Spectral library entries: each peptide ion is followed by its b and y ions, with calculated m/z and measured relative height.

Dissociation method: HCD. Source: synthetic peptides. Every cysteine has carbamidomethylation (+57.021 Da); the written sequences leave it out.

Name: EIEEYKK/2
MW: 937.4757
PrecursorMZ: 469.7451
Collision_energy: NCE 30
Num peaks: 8
147.113 68 y1
243.134 21 b2
275.208 26 y2
405.224 18 y6^2
438.271 42 y3
567.314 48 y4
696.356 100 y5
792.377 20 b6

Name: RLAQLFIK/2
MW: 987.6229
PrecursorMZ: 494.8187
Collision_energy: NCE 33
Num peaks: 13
147.113 41 y1
235.148 5 b4^2
260.197 20 y2
291.690 7 b5^2
341.230 2 b3
365.224 3 b6^2
407.265 5 y3
469.288 31 b4
520.349 2 y4
582.372 78 b5
729.441 100 b6
832.529 2 y7
842.525 29 b7

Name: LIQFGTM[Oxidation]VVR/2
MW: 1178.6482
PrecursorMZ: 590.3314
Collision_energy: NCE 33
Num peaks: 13
175.119 31 y1
227.175 35 b2
274.187 20 y2
311.173 6 y5^2
339.684 5 y6^2
355.234 31 b3
373.256 15 y3
413.218 9 y7^2
520.291 17 y4
621.339 11 y5
678.360 68 y6
825.429 100 y7
953.487 85 y8

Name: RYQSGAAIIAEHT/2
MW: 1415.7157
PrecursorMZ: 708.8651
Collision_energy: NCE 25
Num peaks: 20
257.124 52 y2
386.167 14 y3
424.225 6 b8^2
448.230 1 b3
457.204 18 y4
480.767 12 b9^2
516.285 11 b10^2
570.288 11 y5
580.807 3 b11^2
649.336 100 b12^2
663.321 3 b6
683.372 3 y6
734.358 8 b7
754.409 2 y7
847.442 22 b8
960.526 22 b9
969.500 1 y10
1031.563 20 b10
1160.606 70 b11
1260.622 1 y12

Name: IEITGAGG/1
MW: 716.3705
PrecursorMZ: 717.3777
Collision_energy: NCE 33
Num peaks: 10
133.061 7 y2
204.098 16 y3
243.134 100 b2
261.119 12 y4
356.218 19 b3
362.167 39 y5
457.266 13 b4
475.251 11 y6
514.287 5 b5
585.324 6 b6

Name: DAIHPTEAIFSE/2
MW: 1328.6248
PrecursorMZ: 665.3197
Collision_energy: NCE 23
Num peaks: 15
148.060 23 y1
235.092 100 y2
382.161 47 y3
418.201 4 b8^2
437.214 10 b4
474.743 12 b9^2
495.245 3 y4
548.277 15 b10^2
591.793 16 b11^2
635.315 2 b6
764.357 4 b7
835.394 24 b8
948.479 92 b9
1095.547 58 b10
1182.579 7 b11

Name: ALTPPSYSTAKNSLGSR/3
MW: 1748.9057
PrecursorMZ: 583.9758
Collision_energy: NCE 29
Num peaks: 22
175.119 2 y1
185.128 18 b2
286.176 9 b3
319.172 3 y3
381.217 2 y7^2
432.257 2 y4
510.775 1 y10^2
519.289 4 y5
559.298 2 b11^2
592.307 3 y11^2
633.331 9 y6
635.823 8 y12^2
684.349 67 y13^2
732.876 100 y14^2
761.426 4 y7
783.400 26 y15^2
788.404 2 b16^2
832.464 2 y8
933.511 2 y9
1020.543 2 y10
1270.639 2 y12
1367.691 5 y13